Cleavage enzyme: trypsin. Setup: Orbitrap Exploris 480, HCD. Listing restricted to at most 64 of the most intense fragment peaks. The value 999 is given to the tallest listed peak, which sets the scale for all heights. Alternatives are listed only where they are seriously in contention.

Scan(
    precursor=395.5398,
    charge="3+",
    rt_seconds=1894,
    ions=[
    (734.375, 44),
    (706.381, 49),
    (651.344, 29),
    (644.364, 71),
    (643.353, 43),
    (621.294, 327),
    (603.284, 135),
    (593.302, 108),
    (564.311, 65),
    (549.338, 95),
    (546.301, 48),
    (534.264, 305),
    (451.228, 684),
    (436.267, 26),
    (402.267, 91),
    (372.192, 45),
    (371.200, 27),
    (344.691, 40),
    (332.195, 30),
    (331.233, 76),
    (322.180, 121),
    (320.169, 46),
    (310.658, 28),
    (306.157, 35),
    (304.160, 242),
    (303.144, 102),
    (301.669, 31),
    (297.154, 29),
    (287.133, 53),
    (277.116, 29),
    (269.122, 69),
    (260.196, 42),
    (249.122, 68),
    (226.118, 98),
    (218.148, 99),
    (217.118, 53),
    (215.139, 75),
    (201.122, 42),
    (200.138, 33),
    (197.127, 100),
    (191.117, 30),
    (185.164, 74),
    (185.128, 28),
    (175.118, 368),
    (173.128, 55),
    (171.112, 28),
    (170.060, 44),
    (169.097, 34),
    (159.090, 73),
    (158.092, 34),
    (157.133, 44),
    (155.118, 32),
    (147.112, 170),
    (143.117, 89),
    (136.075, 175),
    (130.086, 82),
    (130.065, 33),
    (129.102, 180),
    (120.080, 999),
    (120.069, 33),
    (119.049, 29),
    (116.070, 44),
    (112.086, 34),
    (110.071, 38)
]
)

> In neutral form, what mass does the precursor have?
A neutral mass of 1183.598 Da follows from (m/z − 1.00728) × 3.

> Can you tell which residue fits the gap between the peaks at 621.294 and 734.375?
Taking the difference yields 113.081, in agreement with leucine or isoleucine (L/I), residue mass 113.084.

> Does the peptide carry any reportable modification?
No.

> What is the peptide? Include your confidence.
YRVDSLFER
Est. probability: 99%
Other candidates: none

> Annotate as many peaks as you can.
175.118: y1+, 304.160: y2+, 451.228: y3+, 226.118: y3++, 564.311: y4+, 651.344: y5+, 320.169: b2+, 534.264: b4+, 621.294: b5+, 734.375: b6+, 158.092: y1-NH3+, 287.133: y2-NH3+, 546.301: y4-H2O+, 303.144: b2-NH3+, 603.284: b5-H2O+, 593.302: a5+, 706.381: a6+, 173.128: internal SL-CO, 201.122: internal SL, 249.122: internal FE-CO, 277.116: internal FE, 371.200: internal RVD, 112.086: immonium R-NH3, 120.080: immonium F, 136.075: immonium Y

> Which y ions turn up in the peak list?
y1, y2, y3, y4 and y5.